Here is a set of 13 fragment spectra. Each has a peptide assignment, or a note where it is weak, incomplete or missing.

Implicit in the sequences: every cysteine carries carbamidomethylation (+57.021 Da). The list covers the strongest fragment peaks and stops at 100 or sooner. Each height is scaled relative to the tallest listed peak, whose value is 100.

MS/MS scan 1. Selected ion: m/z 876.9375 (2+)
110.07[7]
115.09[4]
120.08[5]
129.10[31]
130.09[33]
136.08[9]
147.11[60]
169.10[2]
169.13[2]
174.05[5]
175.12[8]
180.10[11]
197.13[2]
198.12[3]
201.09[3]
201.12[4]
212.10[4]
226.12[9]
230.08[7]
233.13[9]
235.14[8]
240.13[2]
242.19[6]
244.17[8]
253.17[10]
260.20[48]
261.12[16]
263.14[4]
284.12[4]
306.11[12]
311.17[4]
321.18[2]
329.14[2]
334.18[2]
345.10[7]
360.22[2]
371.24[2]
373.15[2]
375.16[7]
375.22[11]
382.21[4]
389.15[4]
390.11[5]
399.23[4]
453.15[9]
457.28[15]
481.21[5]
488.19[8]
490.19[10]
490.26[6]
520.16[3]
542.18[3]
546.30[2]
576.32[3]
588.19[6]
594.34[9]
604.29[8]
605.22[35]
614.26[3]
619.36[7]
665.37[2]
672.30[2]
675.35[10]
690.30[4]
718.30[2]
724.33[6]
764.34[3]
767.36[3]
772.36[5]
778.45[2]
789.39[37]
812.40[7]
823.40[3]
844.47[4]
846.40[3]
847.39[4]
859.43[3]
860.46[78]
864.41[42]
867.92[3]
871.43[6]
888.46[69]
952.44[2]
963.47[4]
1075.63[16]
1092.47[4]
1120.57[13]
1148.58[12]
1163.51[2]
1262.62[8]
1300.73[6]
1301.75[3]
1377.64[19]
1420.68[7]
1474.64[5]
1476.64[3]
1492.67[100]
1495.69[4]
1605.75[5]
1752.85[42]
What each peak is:
147.11  y1
260.20  y2
375.22  y3
604.29  y5
767.36  y6
864.41  y7
963.47  y8
399.23  b3
546.30  b4
675.35  b5
789.39  b6
888.46  b7
1148.58  b9
1262.62  b10
1377.64  b11
1492.67  b12
1605.75  b13
129.10  y1-H2O
130.09  y1-NH3
242.19  y2-H2O
846.40  y7-H2O
847.39  y7-NH3
253.17  b2-NH3
382.21  b3-NH3
772.36  b6-NH3
871.43  b7-NH3
371.24  a3
860.46  a7
1120.57  a9
867.92  prec-NH3(2+)
169.13  internal VP-CO
197.13  internal VP
230.08  internal ND
233.13  internal PY-CO
261.12  internal PY
311.17  internal NVP
345.10  internal NDD
375.16  internal PYN
490.19  internal PYND
605.22  internal PYNDD
718.30  internal PYNDDI
120.08  F immonium
136.08  Y immonium
Peptide candidates:
- IREFENVPYNDDIK as its M+1 isotope	high, 99%
Calculated mass: 1750.8526 Da
Bond coverage: 11 of 13
Protein: Uncharacterized protein LOC118279217 (LOC118279217, A0A9R0DWW1)
Residues: 541-554
Protein's organism: Spodoptera frugiperda

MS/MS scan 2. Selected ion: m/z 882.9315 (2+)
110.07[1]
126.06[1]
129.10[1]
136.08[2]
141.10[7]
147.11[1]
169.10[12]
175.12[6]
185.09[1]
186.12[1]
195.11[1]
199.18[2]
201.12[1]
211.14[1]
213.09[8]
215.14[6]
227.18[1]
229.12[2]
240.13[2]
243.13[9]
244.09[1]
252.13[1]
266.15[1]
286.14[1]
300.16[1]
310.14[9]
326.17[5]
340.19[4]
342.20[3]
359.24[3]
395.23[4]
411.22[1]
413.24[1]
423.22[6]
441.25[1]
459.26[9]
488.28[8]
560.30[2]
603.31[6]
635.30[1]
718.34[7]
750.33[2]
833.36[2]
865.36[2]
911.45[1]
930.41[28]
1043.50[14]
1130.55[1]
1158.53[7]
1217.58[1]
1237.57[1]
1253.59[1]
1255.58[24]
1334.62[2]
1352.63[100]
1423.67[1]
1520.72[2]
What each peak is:
175.12  y1
359.24  y3
488.28  y4
603.31  y5
718.34  y6
833.36  y7
930.41  y8
1043.50  y9
1158.53  y10
1255.58  y11
1352.63  y12
1423.67  y13
1520.72  y14
243.13  b2
340.19  b3
411.22  b4
1237.57  y11-H2O
1334.62  y12-H2O
215.14  a2
141.10  internal PA-CO
169.10  internal PA
185.09  internal PD-CO
195.11  internal PP
201.12  internal DL-CO
211.14  internal LP
213.09  internal PD
229.12  internal DL
266.15  internal PAP
310.14  internal PPD
326.17  internal PDL
423.22  internal PPDL
635.30  internal PPDLPD
Peptide candidates:
- LEPAPPDLPDDDEALR as its M+2 isotope	high, 99%
Calculated mass: 1761.8421 Da
Bond coverage: 13 of 15
Protein: SFRICE_035384 (SFRICE_035384, A0A2H1WKM8)
Residues: 76-91
Protein's organism: Spodoptera frugiperda

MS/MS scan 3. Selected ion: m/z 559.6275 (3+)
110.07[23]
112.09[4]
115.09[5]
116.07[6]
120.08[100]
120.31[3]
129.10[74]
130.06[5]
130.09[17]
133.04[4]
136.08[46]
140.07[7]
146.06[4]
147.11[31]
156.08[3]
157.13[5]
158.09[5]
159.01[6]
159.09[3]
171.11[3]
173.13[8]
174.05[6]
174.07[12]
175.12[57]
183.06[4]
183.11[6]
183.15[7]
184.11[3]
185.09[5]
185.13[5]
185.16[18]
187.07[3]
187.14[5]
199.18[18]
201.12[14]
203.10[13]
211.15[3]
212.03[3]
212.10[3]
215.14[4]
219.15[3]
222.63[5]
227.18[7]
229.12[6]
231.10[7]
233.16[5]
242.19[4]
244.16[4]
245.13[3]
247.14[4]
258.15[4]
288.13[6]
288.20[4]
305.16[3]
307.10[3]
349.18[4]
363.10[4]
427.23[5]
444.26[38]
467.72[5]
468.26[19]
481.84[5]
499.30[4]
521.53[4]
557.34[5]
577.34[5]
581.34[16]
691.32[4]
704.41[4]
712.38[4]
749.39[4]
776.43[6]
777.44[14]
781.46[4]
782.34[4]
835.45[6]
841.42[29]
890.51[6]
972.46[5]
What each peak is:
175.12  y1
444.26  y4
222.63  y4(2+)
557.34  y5
704.41  y6
835.45  y7
468.26  b4
581.34  b5
712.38  b6
841.42  b7
972.46  b8
158.09  y1-NH3
427.23  y4-NH3
120.08  b2-NH3(2+)
112.09  R-NH3 immonium
Peptide candidates:
- RVPDLMEMFLPATR as its M+1 isotope	high, 99%
Calculated mass: 1674.8586 Da
Bond coverage: 8 of 13

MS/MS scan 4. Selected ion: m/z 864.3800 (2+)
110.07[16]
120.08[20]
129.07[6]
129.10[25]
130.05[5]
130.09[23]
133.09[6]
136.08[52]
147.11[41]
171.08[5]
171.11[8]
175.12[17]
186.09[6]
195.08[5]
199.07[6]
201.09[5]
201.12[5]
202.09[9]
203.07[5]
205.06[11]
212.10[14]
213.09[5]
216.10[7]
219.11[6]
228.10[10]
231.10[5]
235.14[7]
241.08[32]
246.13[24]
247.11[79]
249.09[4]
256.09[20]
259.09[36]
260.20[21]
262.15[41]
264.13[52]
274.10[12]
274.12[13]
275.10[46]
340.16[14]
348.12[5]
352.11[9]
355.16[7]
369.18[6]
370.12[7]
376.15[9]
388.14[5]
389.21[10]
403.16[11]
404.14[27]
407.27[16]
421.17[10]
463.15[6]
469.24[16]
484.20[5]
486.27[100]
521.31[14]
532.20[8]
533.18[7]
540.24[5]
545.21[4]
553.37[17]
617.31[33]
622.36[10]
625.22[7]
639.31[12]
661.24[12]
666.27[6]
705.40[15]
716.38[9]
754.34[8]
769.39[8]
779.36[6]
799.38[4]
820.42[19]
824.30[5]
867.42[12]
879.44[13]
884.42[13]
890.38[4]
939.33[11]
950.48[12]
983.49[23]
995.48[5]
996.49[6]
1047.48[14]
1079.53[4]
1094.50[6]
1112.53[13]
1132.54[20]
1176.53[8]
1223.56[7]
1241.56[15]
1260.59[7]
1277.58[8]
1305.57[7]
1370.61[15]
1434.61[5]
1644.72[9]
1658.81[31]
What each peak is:
147.11  y1
260.20  y2
407.27  y3
521.31  y4
622.36  y5
769.39  y6
884.42  y7
1047.48  y8
1176.53  y9
1305.57  y10
1434.61  y11
421.17  b3
129.10  y1-H2O
130.09  y1-NH3
705.40  y6-CH4SO
820.42  y7-CH4SO
983.49  y8-CH4SO
1112.53  y9-CH4SO
1241.56  y10-CH4SO
1370.61  y11-CH4SO
274.12  b2-H2O
275.10  b2-NH3
403.16  b3-H2O
404.14  b3-NH3
532.20  b4-H2O
661.24  b5-H2O
824.30  b6-H2O
264.13  a2
370.12  internal EEE-H2O
388.14  internal EEE
120.08  F immonium
136.08  Y immonium
Peptide candidates:
- QYEEEYDM[Oxidation]TNFIK as its M+2 isotope	fairly high, 90%
Calculated mass: 1724.7240 Da
Bond coverage: 11 of 12

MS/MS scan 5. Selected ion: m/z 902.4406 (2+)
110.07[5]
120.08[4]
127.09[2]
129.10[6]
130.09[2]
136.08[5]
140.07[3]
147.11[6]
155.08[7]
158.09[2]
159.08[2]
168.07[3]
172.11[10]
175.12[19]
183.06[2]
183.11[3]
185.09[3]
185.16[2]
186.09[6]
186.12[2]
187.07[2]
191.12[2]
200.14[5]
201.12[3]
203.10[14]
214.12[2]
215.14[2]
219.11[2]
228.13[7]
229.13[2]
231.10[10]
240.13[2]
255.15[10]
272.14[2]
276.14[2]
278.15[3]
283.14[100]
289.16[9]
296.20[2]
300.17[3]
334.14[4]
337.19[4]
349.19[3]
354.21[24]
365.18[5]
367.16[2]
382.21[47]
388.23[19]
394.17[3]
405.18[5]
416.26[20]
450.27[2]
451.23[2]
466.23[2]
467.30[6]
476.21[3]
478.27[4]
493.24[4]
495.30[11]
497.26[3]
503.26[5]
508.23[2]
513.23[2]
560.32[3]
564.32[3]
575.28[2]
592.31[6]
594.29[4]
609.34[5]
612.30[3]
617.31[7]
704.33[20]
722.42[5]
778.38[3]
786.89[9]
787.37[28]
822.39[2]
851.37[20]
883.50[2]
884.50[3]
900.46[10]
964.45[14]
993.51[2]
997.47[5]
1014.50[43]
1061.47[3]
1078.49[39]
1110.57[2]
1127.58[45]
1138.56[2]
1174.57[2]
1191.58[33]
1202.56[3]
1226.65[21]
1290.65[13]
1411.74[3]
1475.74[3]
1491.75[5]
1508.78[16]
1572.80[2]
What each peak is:
175.12  y1
289.16  y2
388.23  y3
503.26  y4
704.33  y6
851.37  y7
964.45  y8
1078.49  y9
1191.58  y10
1290.65  y11
786.89  y14(2+)
231.10  b2
513.23  b5
612.30  b6
158.09  y1-NH3
272.14  y2-NH3
787.37  y7-CH4SO
900.46  y8-CH4SO
1014.50  y9-CH4SO
1061.47  y9-NH3
1127.58  y10-CH4SO
1226.65  y11-CH4SO
1508.78  y14-CH4SO
778.38  y14-NH3(2+)
367.16  b4-H2O
594.29  b6-H2O
203.10  a2
283.14  internal PGQ
382.21  internal PGQV
495.30  internal PGQVI
609.34  internal PGQVIN
Peptide candidates:
- TEPGQVINLM[Oxidation]SNDVNR as its M+1 isotope	high, 99%
Calculated mass: 1801.8629 Da
Bond coverage: 11 of 15

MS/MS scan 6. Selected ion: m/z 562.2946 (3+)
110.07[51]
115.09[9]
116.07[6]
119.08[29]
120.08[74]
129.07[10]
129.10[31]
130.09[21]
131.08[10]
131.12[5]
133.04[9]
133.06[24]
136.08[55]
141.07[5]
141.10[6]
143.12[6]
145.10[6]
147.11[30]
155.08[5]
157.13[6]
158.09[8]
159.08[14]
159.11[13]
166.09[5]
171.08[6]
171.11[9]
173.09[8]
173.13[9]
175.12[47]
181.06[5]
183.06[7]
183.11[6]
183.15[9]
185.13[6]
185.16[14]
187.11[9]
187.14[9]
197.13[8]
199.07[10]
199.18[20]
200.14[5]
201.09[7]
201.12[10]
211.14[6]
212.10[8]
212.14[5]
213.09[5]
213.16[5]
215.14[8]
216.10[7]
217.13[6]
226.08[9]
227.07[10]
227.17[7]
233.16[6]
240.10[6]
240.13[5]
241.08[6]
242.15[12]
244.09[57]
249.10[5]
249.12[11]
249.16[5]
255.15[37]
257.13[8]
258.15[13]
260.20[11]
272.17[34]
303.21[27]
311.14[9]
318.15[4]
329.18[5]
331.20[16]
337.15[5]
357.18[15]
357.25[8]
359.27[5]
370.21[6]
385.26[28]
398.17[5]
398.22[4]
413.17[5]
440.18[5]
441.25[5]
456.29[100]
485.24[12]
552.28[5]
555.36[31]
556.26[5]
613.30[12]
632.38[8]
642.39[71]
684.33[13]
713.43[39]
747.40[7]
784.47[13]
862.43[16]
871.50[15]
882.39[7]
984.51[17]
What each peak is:
175.12  y1
272.17  y2
385.26  y3
456.29  y4
555.36  y5
642.39  y6
713.43  y7
784.47  y8
871.50  y9
244.09  b2
357.18  b3
485.24  b4
613.30  b5
684.33  b6
158.09  y1-NH3
255.15  y2-NH3
226.08  b2-H2O
227.07  b2-NH3
882.39  b8-H2O
216.10  a2
329.18  a3
240.13  internal ASV-H2O
258.15  internal ASV
370.21  internal QLQ
441.25  internal LQQA
Peptide candidates:
- DQLQQAESAASVALPR as its M+1 isotope	high, 99%
Calculated mass: 1682.8588 Da
Bond coverage: 14 of 15

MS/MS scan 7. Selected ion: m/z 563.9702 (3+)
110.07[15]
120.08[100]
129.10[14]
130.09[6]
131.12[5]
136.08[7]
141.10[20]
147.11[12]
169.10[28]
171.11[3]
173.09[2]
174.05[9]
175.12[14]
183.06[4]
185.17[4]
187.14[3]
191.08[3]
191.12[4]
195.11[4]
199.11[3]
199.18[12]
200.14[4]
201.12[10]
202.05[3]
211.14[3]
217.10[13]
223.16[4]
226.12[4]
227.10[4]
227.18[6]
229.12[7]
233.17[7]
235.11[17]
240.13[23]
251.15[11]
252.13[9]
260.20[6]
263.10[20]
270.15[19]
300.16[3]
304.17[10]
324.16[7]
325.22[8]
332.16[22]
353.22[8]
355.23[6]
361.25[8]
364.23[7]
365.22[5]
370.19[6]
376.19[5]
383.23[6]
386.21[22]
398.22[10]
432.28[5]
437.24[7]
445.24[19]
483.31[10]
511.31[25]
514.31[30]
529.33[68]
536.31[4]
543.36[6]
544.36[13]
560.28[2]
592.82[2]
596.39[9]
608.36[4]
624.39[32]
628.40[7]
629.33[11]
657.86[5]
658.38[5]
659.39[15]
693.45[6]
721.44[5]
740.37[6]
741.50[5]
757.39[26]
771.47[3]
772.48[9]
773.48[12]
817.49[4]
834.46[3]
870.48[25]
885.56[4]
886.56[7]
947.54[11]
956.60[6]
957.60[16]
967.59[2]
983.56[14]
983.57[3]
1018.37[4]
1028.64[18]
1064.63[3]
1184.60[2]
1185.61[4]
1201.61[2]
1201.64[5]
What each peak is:
175.12  y1
386.21  y3
514.31  y4
629.33  y5
757.39  y6
870.48  y7
983.56  y8
1201.64  y9
657.86  y10(2+)
263.10  b2
376.19  b3
740.37  y6-NH3
1184.60  y9-NH3
235.11  a2
355.23  internal LIQ
445.24  internal LLW[Dioxidation]
120.08  F immonium
Peptide candidates:
- FDLLW[Dioxidation]LIQDKPNR	fairly high, 90%
Calculated mass: 1688.8886 Da
Bond coverage: 10 of 12

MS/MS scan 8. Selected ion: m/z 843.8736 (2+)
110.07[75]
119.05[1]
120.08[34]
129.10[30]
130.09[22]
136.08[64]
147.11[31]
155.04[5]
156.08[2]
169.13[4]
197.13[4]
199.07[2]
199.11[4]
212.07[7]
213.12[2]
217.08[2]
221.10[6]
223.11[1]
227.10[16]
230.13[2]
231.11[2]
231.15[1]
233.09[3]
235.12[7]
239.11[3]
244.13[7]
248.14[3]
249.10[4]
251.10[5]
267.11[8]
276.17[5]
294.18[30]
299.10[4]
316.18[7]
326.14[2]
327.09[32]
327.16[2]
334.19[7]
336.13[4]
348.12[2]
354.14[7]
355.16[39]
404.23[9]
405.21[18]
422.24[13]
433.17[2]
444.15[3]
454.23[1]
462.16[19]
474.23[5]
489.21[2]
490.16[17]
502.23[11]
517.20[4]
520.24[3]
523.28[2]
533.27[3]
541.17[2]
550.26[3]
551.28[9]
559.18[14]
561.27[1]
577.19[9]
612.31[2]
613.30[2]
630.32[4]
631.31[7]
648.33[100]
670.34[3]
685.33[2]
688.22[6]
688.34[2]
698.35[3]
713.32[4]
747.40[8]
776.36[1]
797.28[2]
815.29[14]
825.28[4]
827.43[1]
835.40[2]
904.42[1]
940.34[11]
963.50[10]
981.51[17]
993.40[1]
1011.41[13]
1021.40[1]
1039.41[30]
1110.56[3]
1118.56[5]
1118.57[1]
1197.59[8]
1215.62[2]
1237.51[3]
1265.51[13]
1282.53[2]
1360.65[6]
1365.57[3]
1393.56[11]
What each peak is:
147.11  y1
294.18  y2
422.24  y3
551.28  y4
648.33  y5
747.40  y6
981.51  y8
1110.56  y9
1197.59  y10
1360.65  y11
155.04  b2
212.07  b3
327.09  b4
490.16  b5
577.19  b6
940.34  b9
1039.41  b10
1265.51  b12
1393.56  b13
129.10  y1-H2O
130.09  y1-NH3
276.17  y2-H2O
404.23  y3-H2O
405.21  y3-NH3
533.27  y4-H2O
630.32  y5-H2O
631.31  y5-NH3
827.43  y7-NH3
963.50  y8-H2O
559.18  b6-H2O
688.22  b7-H2O
825.28  b8-H2O
462.16  b9-NH3(2+)
1021.40  b10-H2O
299.10  a4
1011.41  a10
1237.51  a12
1365.57  a13
169.13  internal PV-CO
197.13  internal PV
199.07  internal SE-H2O
199.11  internal PE-CO
217.08  internal SE
223.11  internal YS-CO
227.10  internal PE
233.09  internal YS-H2O
235.12  internal HP
239.11  internal EH-CO
249.10  internal EH-H2O
251.10  internal YS
267.11  internal EH
334.19  internal HPV
336.13  internal SEH-H2O
354.14  internal SEH
355.16  internal PEQ
454.23  internal VPEQ
502.23  internal PEQF
517.20  internal YSEH
698.35  internal PVPEQF
110.07  H immonium
120.08  F immonium
136.08  Y immonium
Peptide candidates:
- GN[Ammonia-loss]GDYSEHPVPEQFK	medium, 75%
- something unlisted	very low, 25%

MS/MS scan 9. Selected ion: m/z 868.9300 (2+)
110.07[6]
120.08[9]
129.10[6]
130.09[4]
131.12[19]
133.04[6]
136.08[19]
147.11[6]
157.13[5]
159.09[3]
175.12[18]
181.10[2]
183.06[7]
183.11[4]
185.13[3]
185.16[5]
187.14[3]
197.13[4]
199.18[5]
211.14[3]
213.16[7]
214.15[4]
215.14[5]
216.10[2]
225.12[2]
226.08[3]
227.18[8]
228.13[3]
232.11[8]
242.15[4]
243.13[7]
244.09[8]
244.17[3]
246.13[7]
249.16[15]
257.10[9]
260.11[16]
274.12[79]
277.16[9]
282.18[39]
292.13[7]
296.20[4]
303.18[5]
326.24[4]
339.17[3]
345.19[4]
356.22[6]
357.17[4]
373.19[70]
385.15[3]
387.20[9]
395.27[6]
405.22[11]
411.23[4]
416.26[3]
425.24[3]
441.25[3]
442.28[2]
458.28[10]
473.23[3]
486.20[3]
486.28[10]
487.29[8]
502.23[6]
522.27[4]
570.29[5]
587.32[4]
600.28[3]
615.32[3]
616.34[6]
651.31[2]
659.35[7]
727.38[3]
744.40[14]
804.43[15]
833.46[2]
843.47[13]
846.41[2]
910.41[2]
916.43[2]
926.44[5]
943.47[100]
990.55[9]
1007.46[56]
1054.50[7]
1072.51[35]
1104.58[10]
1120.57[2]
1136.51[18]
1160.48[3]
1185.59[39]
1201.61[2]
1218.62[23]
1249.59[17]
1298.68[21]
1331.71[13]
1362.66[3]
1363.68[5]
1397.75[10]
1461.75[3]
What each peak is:
175.12  y1
522.27  y4
651.31  y5
910.41  y7
1007.46  y8
1136.51  y9
1249.59  y10
1461.75  y12
274.12  b2
373.19  b3
486.28  b4
587.32  y5-CH4SO
846.41  y7-CH4SO
943.47  y8-CH4SO
1072.51  y9-CH4SO
1185.59  y10-CH4SO
1298.68  y11-CH4SO
1397.75  y12-CH4SO
246.13  a2
345.19  a3
458.28  a4
326.24  internal VIL
356.22  internal ILE
486.20  internal EPMQ
502.23  internal MQEL
133.04  C(cam) immonium
Peptide candidates:
- LCVILEPMQELM[Oxidation]SR as its M+2 isotope	fairly high, 90%
Calculated mass: 1733.8514 Da
Bond coverage: 9 of 13

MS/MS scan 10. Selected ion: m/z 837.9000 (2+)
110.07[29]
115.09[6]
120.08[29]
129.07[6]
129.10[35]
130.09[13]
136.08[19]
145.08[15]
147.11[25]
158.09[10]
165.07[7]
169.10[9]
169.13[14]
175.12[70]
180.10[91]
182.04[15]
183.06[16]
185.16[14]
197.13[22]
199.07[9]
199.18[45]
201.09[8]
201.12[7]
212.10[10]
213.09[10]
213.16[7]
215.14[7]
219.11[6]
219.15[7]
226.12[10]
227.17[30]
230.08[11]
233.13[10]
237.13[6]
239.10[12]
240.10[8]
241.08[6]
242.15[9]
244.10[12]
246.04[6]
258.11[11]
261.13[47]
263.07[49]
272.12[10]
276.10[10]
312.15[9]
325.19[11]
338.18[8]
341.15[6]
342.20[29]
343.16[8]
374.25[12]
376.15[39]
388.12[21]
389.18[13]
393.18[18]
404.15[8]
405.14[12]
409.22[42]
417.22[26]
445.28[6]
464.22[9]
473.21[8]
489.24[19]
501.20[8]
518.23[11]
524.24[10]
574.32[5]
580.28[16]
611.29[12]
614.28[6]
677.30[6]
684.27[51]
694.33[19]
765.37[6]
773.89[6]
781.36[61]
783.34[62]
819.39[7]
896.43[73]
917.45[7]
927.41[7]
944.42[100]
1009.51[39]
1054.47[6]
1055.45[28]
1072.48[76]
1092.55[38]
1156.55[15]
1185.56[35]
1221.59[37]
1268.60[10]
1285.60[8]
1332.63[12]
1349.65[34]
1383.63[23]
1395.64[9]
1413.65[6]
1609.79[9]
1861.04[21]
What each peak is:
175.12  y1
417.22  y4
580.28  y5
694.33  y6
781.36  y7
944.42  y8
1072.48  y9
1185.56  y10
227.17  b2
342.20  b3
489.24  b4
158.09  y1-NH3
677.30  y6-NH3
1054.47  y9-H2O
1055.45  y9-NH3
1268.60  y11-CH4SO
1383.63  y12-CH4SO
199.18  a2
376.15  internal LDM[Oxidation]
389.18  internal M[Oxidation]LQ
136.08  Y immonium
Peptide candidates:
- ILDM[Oxidation]LQYSNYGANR as its M+1 isotope	high, 99%
Calculated mass: 1672.7879 Da
Bond coverage: 10 of 13

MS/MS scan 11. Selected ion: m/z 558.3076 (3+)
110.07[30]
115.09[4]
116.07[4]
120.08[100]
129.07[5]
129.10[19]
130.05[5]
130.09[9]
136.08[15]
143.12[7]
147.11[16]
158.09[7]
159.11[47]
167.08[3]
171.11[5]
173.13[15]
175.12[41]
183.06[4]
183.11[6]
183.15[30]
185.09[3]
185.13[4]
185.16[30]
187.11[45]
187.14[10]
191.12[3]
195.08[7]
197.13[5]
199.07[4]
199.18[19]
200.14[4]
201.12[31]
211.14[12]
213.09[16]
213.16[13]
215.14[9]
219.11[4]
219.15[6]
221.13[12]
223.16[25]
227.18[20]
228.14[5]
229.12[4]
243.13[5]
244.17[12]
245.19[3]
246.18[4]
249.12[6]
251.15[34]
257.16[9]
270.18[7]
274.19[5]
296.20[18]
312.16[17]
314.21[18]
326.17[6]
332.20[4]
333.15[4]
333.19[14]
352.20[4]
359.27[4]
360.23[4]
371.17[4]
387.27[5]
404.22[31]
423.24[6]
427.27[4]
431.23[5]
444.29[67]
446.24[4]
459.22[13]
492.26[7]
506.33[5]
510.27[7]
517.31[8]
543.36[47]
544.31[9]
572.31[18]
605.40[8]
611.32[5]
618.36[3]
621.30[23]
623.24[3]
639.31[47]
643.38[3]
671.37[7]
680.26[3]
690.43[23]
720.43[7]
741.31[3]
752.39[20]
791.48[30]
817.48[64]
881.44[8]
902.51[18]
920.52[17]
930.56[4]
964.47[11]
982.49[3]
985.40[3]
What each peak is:
175.12  y1
274.19  y2
387.27  y3
444.29  y4
543.36  y5
690.43  y6
791.48  y7
920.52  y8
251.15  b2
352.20  b3
423.24  b4
510.27  b5
639.31  b6
752.39  b7
881.44  b8
982.49  b9
158.09  y1-NH3
257.16  y2-NH3
427.27  y4-NH3
902.51  y8-H2O
492.26  b5-H2O
621.30  b6-H2O
964.47  b9-H2O
223.16  a2
611.32  a6
143.12  internal GL-CO
171.11  internal GL
185.16  internal LV-CO
187.14  internal IT-CO
197.13  internal IT-H2O
213.16  internal LV
215.14  internal IT
221.13  internal TF-CO
243.13  internal EI
249.12  internal TF
270.18  internal VGL
110.07  H immonium
120.08  F immonium
Peptide candidates:
- HITASEIETFVGLVR as its M+1 isotope	high, 99%
Calculated mass: 1670.8992 Da
Bond coverage: 13 of 14

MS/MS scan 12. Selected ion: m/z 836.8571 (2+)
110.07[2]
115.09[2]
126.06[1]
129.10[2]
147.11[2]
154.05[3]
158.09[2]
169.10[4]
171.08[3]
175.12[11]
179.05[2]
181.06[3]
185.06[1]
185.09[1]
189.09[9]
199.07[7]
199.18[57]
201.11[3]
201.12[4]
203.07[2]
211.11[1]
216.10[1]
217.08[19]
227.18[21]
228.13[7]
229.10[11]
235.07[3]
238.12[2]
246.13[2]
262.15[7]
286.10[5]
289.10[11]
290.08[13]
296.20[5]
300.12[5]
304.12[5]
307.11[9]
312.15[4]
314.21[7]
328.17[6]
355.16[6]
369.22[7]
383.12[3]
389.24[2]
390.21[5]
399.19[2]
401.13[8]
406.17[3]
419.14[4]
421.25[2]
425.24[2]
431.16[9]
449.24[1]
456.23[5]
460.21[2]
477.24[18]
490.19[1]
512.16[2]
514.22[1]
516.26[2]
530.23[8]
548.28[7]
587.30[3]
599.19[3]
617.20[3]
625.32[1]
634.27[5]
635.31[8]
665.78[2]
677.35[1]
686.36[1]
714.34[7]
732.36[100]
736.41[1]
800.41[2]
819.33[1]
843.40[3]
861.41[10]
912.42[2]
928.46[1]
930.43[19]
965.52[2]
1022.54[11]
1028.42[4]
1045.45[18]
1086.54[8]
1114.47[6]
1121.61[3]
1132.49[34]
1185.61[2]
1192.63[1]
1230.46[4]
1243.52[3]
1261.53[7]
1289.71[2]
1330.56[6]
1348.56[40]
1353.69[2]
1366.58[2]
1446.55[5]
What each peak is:
175.12  y1
262.15  y2
390.21  y3
477.24  y4
548.28  y5
635.31  y6
732.36  y7
861.41  y8
1028.42  y9
1230.46  y11
1446.55  y13
227.18  b2
314.21  b3
158.09  y1-NH3
460.21  y4-NH3
714.34  y7-H2O
843.40  y8-H2O
930.43  y9-H3PO4
1045.45  y10-H3PO4
1132.49  y11-H3PO4
1261.53  y12-H3PO4
1348.56  y13-H3PO4
296.20  b3-H2O
425.24  b4-H2O
199.18  a2
185.06  internal SD-H2O
185.09  internal PS
189.09  internal SE-CO
199.07  internal SE-H2O
201.12  internal IS
203.07  internal SD
216.10  internal SQ
217.08  internal SE
286.10  internal SES-H2O
304.12  internal SES
419.14  internal SESD
Peptide candidates:
- LISESDS[Phospho]EPSASQSR	high, 99%
Calculated mass: 1671.6989 Da
Bond coverage: 12 of 14

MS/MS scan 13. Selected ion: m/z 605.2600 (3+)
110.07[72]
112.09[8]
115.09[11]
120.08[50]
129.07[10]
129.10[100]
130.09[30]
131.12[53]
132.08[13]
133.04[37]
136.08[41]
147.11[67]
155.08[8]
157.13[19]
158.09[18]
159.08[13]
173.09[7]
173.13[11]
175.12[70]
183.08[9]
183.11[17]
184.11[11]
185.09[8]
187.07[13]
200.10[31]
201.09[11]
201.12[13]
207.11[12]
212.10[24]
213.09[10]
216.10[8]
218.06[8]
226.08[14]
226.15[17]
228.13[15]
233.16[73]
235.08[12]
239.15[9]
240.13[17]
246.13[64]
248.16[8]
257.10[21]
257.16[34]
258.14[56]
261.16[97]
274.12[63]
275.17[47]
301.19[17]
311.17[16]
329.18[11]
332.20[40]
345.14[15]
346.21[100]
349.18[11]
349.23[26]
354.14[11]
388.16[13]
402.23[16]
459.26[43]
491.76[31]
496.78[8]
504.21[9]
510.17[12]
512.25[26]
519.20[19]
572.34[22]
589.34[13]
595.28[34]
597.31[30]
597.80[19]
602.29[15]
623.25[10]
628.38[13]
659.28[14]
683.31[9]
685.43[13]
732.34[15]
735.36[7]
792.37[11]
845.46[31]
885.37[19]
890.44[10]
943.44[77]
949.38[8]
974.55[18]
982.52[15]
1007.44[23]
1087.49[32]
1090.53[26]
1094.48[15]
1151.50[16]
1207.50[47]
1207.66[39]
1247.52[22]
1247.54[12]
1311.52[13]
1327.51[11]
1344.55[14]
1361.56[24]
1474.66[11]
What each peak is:
175.12  y1
349.18  y3
512.25  y4
659.28  y5
1007.44  y8
504.21  y8(2+)
1094.48  y9
1151.50  y10
1311.52  y11
274.12  b2
158.09  y1-NH3
732.34  y6-CH4SO
943.44  y8-CH4SO
1087.49  y10-CH4SO
1247.52  y11-CH4SO
1361.56  y12-CH4SO
1474.66  y13-CH4SO
885.37  b8-NH3
246.13  a2
110.07  H immonium
112.09  R-NH3 immonium
133.04  C(cam) immonium
136.08  Y immonium
Peptide candidates:
- ICLNCGSPNHM[Oxidation]YSSR as its M+2 isotope	fairly high, 95%
Calculated mass: 1810.7549 Da
Bond coverage: 9 of 14

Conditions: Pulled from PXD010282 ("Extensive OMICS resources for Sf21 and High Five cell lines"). The study's record names Spodoptera frugiperda and Trichoplusia ni. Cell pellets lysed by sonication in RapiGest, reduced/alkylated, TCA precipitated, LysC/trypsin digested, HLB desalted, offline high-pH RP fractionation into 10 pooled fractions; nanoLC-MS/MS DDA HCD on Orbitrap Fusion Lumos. The digesting enzyme was trypsin. Fragments with a clear isotope pattern were recalculated as singly charged ions.